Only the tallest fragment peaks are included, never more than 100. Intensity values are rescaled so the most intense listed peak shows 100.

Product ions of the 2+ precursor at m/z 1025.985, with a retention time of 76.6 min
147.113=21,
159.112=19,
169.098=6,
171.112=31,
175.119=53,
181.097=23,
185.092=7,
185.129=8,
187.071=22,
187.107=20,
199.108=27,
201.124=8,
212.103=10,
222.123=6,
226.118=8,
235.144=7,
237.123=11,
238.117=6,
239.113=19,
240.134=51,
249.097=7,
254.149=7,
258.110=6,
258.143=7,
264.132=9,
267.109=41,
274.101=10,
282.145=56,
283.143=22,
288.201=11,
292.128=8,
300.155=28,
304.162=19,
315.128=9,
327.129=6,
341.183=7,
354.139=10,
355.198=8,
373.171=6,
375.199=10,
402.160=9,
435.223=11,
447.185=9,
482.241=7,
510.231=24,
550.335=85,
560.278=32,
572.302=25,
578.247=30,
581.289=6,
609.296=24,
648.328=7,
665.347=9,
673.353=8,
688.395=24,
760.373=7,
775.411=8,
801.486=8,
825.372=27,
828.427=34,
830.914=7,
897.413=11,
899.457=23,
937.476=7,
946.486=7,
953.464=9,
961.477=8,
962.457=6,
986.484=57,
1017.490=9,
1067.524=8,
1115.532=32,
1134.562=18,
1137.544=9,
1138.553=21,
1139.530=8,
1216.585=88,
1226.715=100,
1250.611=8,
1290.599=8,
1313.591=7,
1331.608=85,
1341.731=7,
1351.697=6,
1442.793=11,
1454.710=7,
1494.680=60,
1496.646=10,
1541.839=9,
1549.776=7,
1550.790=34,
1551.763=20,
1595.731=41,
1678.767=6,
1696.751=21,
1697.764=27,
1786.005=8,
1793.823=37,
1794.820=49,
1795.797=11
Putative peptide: EKPTTYDTESAYDYVLR - 99%
Calculated monoisotopic mass: 2049.9531 Da; Explained intensity: 48%; Backbone bonds with an ion: 14 of 16; Neutral mass: 2049.955 Da; Order taken from the database: Y12-D13, Y14-V15
Ions assigned: y1 175.12, b2-H2O 240.13, b2 258.14, PTT-H2O internal 282.15, y2 288.20, PTT internal 300.16, b3 355.20, y4 550.34, PTTYD internal 578.25, y5-NH3 648.33, y6 828.43, y15++ 897.41, y7 899.46, y16++ 961.48, y8 986.48, precursor-NH3++ 1017.49, y9 1115.53, y10 1216.59, y11-H2O 1313.59, y11 1331.61, y12 1494.68, y13 1595.73, y14-H2O 1678.77, y14 1696.75, y14 13C 1697.76, y15 1793.82, y15 13C 1794.82

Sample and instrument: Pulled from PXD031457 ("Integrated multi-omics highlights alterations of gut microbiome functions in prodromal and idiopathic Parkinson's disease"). Sample details: organism: human gut metagenome; material: feces. Enzyme used for proteolysis: trypsin. Instrument of acquisition: Q Exactive HF.